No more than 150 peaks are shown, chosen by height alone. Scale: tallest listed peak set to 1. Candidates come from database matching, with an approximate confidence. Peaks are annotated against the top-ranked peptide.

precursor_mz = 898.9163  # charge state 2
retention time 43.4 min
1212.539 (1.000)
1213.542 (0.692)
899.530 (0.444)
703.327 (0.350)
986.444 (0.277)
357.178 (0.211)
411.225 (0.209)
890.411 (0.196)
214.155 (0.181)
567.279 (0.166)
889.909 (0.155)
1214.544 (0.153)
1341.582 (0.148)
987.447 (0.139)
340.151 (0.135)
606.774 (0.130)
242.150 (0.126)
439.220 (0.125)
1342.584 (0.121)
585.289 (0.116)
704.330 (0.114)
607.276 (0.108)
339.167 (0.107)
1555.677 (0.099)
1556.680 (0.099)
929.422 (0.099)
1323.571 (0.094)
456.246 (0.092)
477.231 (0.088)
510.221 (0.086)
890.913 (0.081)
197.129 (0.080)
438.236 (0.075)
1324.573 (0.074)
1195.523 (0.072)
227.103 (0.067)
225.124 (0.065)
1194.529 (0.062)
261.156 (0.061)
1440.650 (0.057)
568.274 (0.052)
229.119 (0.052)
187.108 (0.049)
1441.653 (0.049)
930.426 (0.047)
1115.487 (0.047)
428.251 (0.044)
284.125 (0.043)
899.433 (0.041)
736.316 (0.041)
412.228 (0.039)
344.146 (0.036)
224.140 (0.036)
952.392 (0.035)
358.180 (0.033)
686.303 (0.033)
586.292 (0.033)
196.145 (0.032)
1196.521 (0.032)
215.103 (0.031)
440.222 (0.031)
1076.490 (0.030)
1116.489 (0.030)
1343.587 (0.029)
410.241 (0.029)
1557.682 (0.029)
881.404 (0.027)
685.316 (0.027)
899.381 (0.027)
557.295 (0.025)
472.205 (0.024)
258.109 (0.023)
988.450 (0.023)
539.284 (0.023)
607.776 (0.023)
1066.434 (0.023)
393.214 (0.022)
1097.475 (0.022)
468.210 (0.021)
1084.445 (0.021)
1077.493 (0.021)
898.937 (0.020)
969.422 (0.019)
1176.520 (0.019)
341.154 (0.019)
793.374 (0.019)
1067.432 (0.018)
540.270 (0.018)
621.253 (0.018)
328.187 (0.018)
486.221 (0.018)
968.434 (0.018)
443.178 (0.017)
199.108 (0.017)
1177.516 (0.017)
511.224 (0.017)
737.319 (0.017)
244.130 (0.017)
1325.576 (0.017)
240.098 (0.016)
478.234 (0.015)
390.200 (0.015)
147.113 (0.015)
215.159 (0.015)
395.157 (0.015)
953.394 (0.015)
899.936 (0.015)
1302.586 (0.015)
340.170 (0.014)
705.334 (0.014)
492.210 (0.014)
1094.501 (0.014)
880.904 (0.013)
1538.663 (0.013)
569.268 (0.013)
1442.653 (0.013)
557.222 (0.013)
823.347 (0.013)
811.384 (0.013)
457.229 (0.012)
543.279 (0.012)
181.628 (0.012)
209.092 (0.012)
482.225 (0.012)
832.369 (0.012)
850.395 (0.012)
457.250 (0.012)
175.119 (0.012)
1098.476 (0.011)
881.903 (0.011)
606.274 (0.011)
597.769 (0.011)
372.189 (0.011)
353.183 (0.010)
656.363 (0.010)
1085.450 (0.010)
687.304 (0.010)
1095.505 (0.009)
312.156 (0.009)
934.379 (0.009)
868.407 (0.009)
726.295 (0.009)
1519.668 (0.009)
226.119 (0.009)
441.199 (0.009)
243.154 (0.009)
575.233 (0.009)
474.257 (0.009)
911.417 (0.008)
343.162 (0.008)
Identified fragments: 147.113 y1 | 261.156 y2 | 390.200 y3 | 477.231 y4 | 606.274 y5 | 703.327 y6 | 832.369 y7 | 929.422 y8 | 986.444 y9 | 1115.487 y10 | 1212.539 y11 | 606.774 y11 2+ | 1341.582 y12 | 1440.650 y13 | 1555.677 y14 | 242.150 b2 | 357.178 b3 | 456.246 b4 | 585.289 b5 | 811.384 b7 | 868.407 b8 | 1094.501 b10 | 244.130 y2-NH3 | 372.189 y3-H2O | 685.316 y6-H2O | 686.303 y6-NH3 | 911.417 y8-H2O | 968.434 y9-H2O | 969.422 y9-NH3 | 1097.475 y10-H2O | 1194.529 y11-H2O | 1195.523 y11-NH3 | 597.769 y11-H2O 2+ | 1323.571 y12-H2O | 1538.663 y14-NH3 | 224.140 b2-H2O | 225.124 b2-NH3 | 339.167 b3-H2O | 340.151 b3-NH3 | 438.236 b4-H2O | 439.220 b4-NH3 | 567.279 b5-H2O | 793.374 b7-H2O | 850.395 b8-H2O | 1076.490 b10-H2O | 1302.586 b12-H2O | 214.155 a2 | 428.251 a4 | 557.295 a5 | 889.909 precursor-H2O 2+ | 187.108 int DV-CO | 199.108 int EP-CO | 209.092 int EP-H2O | 215.103 int DV | 227.103 int EP | 229.119 int LD | 284.125 int PEG | 328.187 int LDV | 344.146 int DVE | 441.199 int DVEP | 443.178 int EPES | 457.229 int LDVE | 510.221 int PEGPE | 557.222 int PESEN | 607.276 int PEGPEP | 215.159 a2 isotope | 243.154 b2 isotope | 340.170 b3-H2O isotope | 341.154 b3-NH3 isotope | 358.180 b3 isotope | 440.222 b4-NH3 isotope | 457.250 b4 isotope | 478.234 y4 isotope | 511.224 int PEGPE isotope | 586.292 b5 isotope | 687.304 y6-NH3 isotope | 704.330 y6 isotope | 705.334 y6 2nd isotope | 890.411 precursor-H2O 2+ isotope | 890.913 precursor-H2O 2+ 2nd isotope | 930.426 y8 isotope | 987.447 y9 isotope | 988.450 y9 2nd isotope | 1077.493 b10-H2O isotope | 1095.505 b10 isotope | 1098.476 y10-H2O isotope | 1116.489 y10 isotope | 1196.521 y11-NH3 isotope | 1213.542 y11 isotope | 1214.544 y11 2nd isotope | 1324.573 y12-H2O isotope | 1325.576 y12-H2O 2nd isotope | 1342.584 y12 isotope | 1343.587 y12 2nd isotope | 1441.653 y13 isotope | 1442.653 y13 2nd isotope | 1556.680 y14 isotope | 1557.682 y14 2nd isotope
Putative IDs:
1. QLDVEPEGPEPESENK	99%
Modified residues: none
Elemental formula: C75H117N19O32
Calculated mass: 1795.8112 Da
Precursor error: +3.8 ppm
Matched intensity: 82%
Cleavages seen: 14 of 15
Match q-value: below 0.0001
Organism: Cricetulus griseus
Residues whose order the peaks leave open: Q1-L2

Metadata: Sample species: Cricetulus griseus. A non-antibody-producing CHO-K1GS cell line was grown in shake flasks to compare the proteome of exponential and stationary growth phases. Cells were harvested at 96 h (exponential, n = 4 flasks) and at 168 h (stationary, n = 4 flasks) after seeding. The sample: strain: CHO-K1GS (non-antibody producing); material: cell pellet; medium: CD FortiCHO with 4 mM L-glutamine; treatment: cycloheximide before harvest; dose: 100 µg/ml for 5 min; time: 96 h (exponential phase). Proteins were proteolysed with trypsin. Instrument and fragmentation method: Orbitrap Eclipse, HCD.